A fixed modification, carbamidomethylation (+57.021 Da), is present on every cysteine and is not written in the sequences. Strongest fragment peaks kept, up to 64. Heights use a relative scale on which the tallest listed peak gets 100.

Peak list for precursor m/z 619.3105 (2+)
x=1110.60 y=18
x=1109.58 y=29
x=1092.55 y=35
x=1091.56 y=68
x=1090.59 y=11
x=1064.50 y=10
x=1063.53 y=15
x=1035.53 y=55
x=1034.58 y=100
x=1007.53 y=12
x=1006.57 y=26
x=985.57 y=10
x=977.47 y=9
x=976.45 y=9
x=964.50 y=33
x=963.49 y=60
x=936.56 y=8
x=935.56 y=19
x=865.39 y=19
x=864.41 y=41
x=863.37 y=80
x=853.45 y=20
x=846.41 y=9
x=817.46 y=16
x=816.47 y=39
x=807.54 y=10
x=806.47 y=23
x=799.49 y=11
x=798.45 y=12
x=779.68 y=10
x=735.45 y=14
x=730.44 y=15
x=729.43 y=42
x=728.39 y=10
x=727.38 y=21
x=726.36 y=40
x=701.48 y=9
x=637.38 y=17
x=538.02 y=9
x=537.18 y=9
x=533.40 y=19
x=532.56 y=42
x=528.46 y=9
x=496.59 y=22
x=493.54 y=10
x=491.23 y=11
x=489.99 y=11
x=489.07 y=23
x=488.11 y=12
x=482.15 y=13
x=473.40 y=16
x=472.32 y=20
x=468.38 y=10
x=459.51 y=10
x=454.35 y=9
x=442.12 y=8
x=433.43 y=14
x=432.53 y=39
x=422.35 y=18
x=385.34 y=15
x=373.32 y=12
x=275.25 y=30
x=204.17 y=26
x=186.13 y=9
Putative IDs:
- IDRSEQSFAGK: 0.99
Calculated monoisotopic mass: 1236.6099 Da | Bond coverage: 8 of 10 | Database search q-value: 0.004 | Protein: Arginine N-succinyltransferase (B9G79_17640, A0A1Z3NCS0) | Stretches of unproven order: I1-R3
Fragment annotation: 186.13: y2-18; 204.17: y2; 275.25: y3; 385.34: b3; 422.35: y4; 454.35: b4-18; 472.32: b4; 637.38: y6; 729.43: b6; 730.44: b6 13C; 798.45: b7-18; 816.47: b7; 817.46: b7 13C; 853.45: y8; 935.56: a8; 963.49: b8; 964.50: b8 13C; 1006.57: a9; 1034.58: b9; 1035.53: b9 13C; 1091.56: b10; 1092.55: b10 13C

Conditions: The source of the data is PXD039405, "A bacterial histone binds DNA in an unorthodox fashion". The sample: organism: Bdellovibrio bacteriovorus; material: cells; extract: sucrose gradient top fraction (soluble cytosolic proteins); method: LTQ Orbitrap Velos, CID, 120 min stepped gradient. Peptides were generated by digestion with trypsin. Frag. method: CID. Expect fragment mass errors of up to 0.5 m/z.